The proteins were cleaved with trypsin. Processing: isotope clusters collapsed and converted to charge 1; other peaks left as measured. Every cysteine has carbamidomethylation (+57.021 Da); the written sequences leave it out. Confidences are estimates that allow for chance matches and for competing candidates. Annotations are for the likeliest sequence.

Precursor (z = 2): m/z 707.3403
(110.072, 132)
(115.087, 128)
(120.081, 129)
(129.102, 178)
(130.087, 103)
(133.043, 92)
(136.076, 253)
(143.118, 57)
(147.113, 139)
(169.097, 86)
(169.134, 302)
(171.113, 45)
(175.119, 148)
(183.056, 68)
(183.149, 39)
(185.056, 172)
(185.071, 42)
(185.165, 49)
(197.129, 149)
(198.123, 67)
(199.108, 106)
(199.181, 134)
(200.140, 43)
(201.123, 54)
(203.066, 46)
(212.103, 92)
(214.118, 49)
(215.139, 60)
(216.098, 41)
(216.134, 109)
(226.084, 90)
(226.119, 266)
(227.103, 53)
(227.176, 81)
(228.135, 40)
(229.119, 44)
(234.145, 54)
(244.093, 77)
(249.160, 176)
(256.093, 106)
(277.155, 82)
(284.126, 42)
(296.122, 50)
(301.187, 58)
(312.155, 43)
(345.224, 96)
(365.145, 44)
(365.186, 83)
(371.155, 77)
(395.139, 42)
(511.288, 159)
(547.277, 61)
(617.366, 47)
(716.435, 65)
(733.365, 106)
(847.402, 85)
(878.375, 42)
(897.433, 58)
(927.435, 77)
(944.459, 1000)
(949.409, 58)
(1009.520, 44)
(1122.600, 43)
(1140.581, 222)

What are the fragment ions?
- y8, 944.459
- y10, 1140.581
- b2-H2O, 185.056
- y1, 175.119
- b3-H2O, 256.093
- y6, 733.365
- y3, 345.224
- y7, 847.402
- b4, 371.155
- y8-NH3, 927.435
- b2, 203.066

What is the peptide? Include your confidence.
DSAPVPNWSDVAR
Conf.: high, 99%

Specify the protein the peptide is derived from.
Lysosomal-associated transmembrane protein 4A isoform X1 (LOC118268779, A0A9R0E5Q5, Spodoptera frugiperda), residues 62 to 74; number of other genes with the same peptide: 1.

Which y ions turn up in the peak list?
y1, y3, y6, y7, y8 and y10.